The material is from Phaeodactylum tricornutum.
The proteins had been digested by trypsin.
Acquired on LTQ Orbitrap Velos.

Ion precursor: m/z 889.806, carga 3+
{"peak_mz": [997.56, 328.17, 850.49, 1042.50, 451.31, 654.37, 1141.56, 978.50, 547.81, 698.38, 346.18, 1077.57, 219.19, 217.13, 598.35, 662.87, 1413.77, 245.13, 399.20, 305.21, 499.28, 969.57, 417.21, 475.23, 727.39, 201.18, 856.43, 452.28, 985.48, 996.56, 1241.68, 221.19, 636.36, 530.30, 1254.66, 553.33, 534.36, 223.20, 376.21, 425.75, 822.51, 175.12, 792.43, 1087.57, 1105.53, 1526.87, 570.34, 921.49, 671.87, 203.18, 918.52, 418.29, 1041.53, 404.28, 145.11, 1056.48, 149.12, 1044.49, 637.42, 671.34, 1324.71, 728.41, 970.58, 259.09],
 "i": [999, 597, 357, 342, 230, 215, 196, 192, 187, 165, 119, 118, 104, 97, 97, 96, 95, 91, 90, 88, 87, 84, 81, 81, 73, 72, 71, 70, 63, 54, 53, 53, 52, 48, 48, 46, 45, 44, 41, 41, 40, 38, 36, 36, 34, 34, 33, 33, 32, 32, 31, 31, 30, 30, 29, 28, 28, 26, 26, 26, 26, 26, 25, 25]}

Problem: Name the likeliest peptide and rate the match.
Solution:
1. (itraq8)-FTTPVFPFTAIVGQ(deam)EEM(ox)K(itraq8) (0.99)

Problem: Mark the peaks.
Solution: 451.31 is y(1), 598.35 is y(2), 727.39 is y(3), 856.43 is y(4), 985.48 is y(5), 1042.50 is y(6), 1141.56 is y(7), 1254.66 is y(8), 452.28 is b(1), 553.33 is b(2), 654.37 is b(3), 850.49 is b(5), 997.56 is b(6), 1241.68 is b(8), 1413.77 is b(10), 1526.87 is b(11), 534.36 is y(2)-CH4SO, 792.43 is y(4)-CH4SO, 978.50 is y(6)-CH4SO, 1077.57 is y(7)-CH4SO, 636.36 is b(3)-H2O, 1324.71 is b(9)-H2O, 969.57 is a(6), 217.13 is FP-CO internal, 245.13 is FP internal, 259.09 is Q(deam)E internal, 328.17 is PFT-H2O internal, 346.18 is PFT internal, 417.21 is PFTA internal, 530.30 is PFTAI internal, 305.21 is cleaved tag

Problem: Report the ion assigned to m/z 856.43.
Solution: The signal at m/z 856.43 is annotated y(4): the last 4 residues (EEMK), charge 1+.

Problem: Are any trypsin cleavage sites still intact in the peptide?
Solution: The peptide contains none.

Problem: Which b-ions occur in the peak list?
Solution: b1, b2, b3, b5, b6, b8, b10 and b11.